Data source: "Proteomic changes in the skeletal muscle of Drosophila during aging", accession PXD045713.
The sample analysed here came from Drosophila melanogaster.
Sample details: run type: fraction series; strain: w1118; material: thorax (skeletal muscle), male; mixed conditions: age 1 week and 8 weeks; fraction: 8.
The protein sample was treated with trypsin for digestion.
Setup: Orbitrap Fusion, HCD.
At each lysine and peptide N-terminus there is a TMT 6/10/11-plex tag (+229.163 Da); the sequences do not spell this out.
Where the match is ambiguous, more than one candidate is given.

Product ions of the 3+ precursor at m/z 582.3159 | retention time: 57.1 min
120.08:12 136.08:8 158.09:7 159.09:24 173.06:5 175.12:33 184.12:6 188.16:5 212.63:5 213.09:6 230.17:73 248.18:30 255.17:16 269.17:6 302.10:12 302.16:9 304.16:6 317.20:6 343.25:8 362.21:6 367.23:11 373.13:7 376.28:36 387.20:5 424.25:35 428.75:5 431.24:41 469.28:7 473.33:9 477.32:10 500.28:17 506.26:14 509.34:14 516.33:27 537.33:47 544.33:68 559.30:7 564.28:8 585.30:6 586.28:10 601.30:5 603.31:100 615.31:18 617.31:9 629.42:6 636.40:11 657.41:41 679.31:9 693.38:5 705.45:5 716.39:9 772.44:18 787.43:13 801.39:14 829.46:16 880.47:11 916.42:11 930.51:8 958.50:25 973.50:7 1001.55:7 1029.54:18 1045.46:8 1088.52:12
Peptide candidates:
#1 SNLLDGEAIPTTER	0.99
Calculated monoisotopic mass: 1743.9206 Da; Explained intensity: 58%; Cleavages seen: 12 of 13; Stretches of unproven order: none
Matched peaks: 175.12 = y1+, 304.16 = y2+, 506.26 = y4+, 603.31 = y5+, 302.16 = y5++, 716.39 = y6+, 787.43 = y7+, 973.50 = y9+, 1088.52 = y10+, 601.30 = y11++, 317.20 = b1+, 431.24 = b2+, 544.33 = b3+, 657.41 = b4+, 772.44 = b5+, 829.46 = b6+, 958.50 = b7+, 1029.54 = b8+, 158.09 = y1-NH3+, 387.20 = y3-H2O+, 585.30 = y5-H2O+, 586.28 = y5-NH3+, 516.33 = a3+, 629.42 = a4+, 930.51 = a7+, 1001.55 = a8+, 173.06 = DG internal, 302.10 = DGE internal, 373.13 = DGEA internal, 230.17 = whole tag